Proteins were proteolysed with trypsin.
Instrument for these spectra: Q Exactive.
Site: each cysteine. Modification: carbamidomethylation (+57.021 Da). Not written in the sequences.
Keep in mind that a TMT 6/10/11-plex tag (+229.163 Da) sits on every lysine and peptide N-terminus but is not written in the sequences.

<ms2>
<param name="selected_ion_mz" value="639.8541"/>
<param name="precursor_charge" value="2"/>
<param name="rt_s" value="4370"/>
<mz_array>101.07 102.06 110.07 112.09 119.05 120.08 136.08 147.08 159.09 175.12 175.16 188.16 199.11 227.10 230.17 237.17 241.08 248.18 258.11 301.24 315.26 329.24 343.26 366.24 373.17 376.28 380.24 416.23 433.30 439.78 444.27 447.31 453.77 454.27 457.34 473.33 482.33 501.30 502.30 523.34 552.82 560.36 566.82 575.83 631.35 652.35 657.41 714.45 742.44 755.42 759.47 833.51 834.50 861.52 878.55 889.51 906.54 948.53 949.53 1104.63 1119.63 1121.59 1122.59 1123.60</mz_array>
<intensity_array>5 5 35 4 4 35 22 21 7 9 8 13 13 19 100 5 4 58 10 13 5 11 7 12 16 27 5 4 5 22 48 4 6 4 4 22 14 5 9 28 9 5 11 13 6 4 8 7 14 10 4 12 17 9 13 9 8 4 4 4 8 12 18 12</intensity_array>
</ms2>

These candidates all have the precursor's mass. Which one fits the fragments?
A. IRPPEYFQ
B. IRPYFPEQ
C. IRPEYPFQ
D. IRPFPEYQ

Final answer: B, IRPYFPEQ. How many b and y ions does each candidate match? 3 for A, 8 for B, 3 for C and 3 for D.

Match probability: 99%
Fragment annotation: y1 = 147.08, y3 = 373.17, b4 = 759.47, b4++ = 380.24, b5 = 906.54, b5++ = 453.77, b6++ = 502.30, b7++ = 566.82, y2-H2O = 258.11, b2-NH3 = 482.33, b4-NH3 = 742.44, b5-NH3 = 889.51, a1 = 315.26, a5 = 878.55, prec-NH3++ = 631.35, imm(Q) = 101.07, imm(E) = 102.06, imm(R-NH3) = 112.09, imm(F) = 120.08, imm(Y) = 136.08, tag ion = 230.17